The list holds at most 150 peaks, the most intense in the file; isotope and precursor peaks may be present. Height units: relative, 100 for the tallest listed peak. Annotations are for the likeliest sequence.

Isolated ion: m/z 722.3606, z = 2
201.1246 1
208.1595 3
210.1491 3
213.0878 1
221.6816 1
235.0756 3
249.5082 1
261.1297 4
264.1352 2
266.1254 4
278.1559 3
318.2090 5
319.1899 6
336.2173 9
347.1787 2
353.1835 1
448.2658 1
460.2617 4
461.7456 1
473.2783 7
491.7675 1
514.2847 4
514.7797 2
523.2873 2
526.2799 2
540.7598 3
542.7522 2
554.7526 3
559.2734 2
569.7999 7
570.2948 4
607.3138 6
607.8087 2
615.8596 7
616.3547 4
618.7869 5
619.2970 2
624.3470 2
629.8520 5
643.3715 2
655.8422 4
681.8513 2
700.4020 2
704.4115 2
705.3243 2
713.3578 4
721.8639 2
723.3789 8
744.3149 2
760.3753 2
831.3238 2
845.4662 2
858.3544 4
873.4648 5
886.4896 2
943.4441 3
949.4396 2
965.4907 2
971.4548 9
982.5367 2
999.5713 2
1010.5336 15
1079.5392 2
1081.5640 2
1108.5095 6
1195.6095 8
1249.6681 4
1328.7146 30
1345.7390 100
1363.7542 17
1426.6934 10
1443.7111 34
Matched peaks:
p: 1443.7111
y10: 1328.7146
b8-H3PO4: 1010.5336
b7: 971.4548
y3: 336.2173
b10-H3PO4: 1195.6095
y4: 473.2783
b9-H3PO4^2: 569.7999
y10-H3PO4^2: 615.8596
b8: 1108.5095
y3-NH3: 319.1899
b7-H3PO4: 873.4648
y3-H2O: 318.2090
b9^2: 618.7869
b2-NH3: 261.1297
p-H2O^2: 713.3578
b6: 858.3544
y10-H2O^2: 655.8422
b4-H3PO4: 460.2617
b2: 278.1559
b8^2: 554.7526
y2: 208.1595
a7: 943.4441
y8-NH3: 982.5367
y7: 886.4896
y6: 700.4020
b5: 744.3149
b3-H3PO4: 347.1787
b6-H3PO4: 760.3753
y8: 999.5713
y8-NH3^2: 491.7675
Suggested sequence: DR[+6.0201]S[+79.9663]LWNLHQGK[+4.0251] (prob. 0.99)
Modifications: a heavy SILAC label on R2, phosphorylation on S3 and a SILAC label on K11
Chemical formula: C53[13C]6H89[2H]4N20O20P
Error: +0.1 ppm
Matched intensity: 47%
Bond coverage: 9 of 10
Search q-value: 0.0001
Protein match: Microtubule cross-linking factor 2 (MTCL2, O94964)
Protein's organism: Homo sapiens
Measured neutral mass: 1442.707 Da
Stretches of unproven order: G10-K11

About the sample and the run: Sample: Homo sapiens. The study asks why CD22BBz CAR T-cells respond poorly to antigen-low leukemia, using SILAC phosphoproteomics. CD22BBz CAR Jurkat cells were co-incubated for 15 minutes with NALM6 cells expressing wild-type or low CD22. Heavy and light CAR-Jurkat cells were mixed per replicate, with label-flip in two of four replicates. Cleavage enzyme: trypsin. These spectra were measured on Q Exactive HF-X. The software merged each recognised isotope cluster into one peak at charge 1.